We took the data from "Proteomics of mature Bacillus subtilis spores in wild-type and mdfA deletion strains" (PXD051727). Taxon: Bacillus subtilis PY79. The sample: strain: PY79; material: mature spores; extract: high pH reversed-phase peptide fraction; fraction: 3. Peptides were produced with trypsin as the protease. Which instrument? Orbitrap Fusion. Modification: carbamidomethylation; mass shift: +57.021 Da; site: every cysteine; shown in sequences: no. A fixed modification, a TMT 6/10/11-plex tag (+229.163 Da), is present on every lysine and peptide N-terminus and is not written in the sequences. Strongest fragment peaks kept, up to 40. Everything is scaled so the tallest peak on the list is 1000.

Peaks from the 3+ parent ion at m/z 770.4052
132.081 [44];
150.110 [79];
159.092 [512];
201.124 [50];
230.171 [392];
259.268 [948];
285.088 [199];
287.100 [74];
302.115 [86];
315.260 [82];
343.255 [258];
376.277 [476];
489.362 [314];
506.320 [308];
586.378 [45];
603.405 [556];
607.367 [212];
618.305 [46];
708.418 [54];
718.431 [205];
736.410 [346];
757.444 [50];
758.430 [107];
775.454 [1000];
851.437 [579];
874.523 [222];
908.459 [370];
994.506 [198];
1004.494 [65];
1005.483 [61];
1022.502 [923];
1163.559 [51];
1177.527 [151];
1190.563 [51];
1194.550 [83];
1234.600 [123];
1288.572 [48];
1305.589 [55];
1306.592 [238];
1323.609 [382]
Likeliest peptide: LYTEDGNWDLVGNNLK
Probability: 90%
Alternative assignments: none
Modifications: only the fixed ones
Elemental formula: C98[13C]8H163N23[15N]2O32
Theoretical neutral mass: 2308.2105 Da
Mass error: -7.2 ppm
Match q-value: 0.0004
Protein: Catalase X (katX, P94377)
Residues: 149-164
Stretches of unproven order: W8-D9, L10-N13
Peak labels:
- 159.092: imm W
- 230.171: cleaved tag
- 287.100: DGN internal
- 302.115: WD internal
- 315.260: a1
- 343.255: b1
- 376.277: y1
- 489.362: y2
- 506.320: b2
- 586.378: y3-NH3
- 603.405: y3
- 607.367: b3
- 708.418: a4
- 736.410: b4
- 757.444: y5-NH3
- 851.437: b5
- 908.459: b6
- 994.506: a7
- 1004.494: b7-H2O
- 1005.483: b7-NH3
- 1022.502: b7
- 1190.563: b8-H2O
- 1305.589: b9-H2O
- 1306.592: b9-NH3
- 1323.609: b9